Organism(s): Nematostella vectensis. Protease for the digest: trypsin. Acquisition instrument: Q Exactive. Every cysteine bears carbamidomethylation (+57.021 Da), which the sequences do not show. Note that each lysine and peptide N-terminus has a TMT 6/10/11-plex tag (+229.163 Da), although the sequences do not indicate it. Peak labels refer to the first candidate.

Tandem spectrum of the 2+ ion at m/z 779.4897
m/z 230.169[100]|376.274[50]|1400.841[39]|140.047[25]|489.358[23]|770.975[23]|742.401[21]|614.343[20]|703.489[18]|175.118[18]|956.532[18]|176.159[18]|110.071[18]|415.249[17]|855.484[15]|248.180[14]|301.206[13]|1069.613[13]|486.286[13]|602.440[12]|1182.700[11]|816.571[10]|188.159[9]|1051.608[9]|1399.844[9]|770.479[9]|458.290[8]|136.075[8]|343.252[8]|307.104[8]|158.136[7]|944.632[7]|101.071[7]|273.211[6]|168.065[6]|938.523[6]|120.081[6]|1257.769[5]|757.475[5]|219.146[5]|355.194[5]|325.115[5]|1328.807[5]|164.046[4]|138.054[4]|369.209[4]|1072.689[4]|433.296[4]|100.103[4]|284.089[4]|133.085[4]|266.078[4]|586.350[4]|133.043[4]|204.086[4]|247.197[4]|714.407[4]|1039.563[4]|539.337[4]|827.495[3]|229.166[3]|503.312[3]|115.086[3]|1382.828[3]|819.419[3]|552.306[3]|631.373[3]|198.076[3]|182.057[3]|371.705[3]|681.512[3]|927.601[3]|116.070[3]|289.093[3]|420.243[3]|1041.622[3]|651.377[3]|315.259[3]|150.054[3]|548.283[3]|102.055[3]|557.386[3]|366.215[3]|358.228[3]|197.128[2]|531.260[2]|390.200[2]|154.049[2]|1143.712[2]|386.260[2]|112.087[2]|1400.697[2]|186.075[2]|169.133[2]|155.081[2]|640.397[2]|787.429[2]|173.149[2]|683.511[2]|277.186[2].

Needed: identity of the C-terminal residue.
It is lysine (K).

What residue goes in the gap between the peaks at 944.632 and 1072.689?
The gap amounts to 128.057; the matching residue is glutamine (Q) at residue mass 128.059.

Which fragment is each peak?
376.274 = y1 +K, 489.358 = y2 +I, 602.440 = y3 +I, 703.489 = y4 +T, 816.571 = y5 +L, 944.632 = y6 +Q, 1072.689 = y7 +Q, 1257.769 = y9 +NA, 301.206 = b1 +A, 415.249 = b2 +N, 486.286 = b3 +A, 614.343 = b4 +Q, 742.401 = b5 +Q, 855.484 = b6 +L, 956.532 = b7 +T, 1069.613 = b8 +I, 1182.700 = b9 +I, 927.601 = y6-NH3, 938.523 = b7-H2O, 1051.608 = b8-H2O, 273.211 = a1, 458.290 = a3, 586.350 = a4, 714.407 = a5, 827.495 = a6, 1041.622 = a8, 770.479 = precursor-H2O 2+, 770.975 = precursor-NH3 2+, 101.071 = Imm-Q, 230.169 = tag ion

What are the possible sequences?
ANAQQLTIIK
Estimated confidence: very high, 99%

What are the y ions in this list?
y1, y2, y3, y4, y5, y6, y7 and y9.

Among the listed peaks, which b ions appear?
b1, b2, b3, b4, b5, b6, b7, b8 and b9.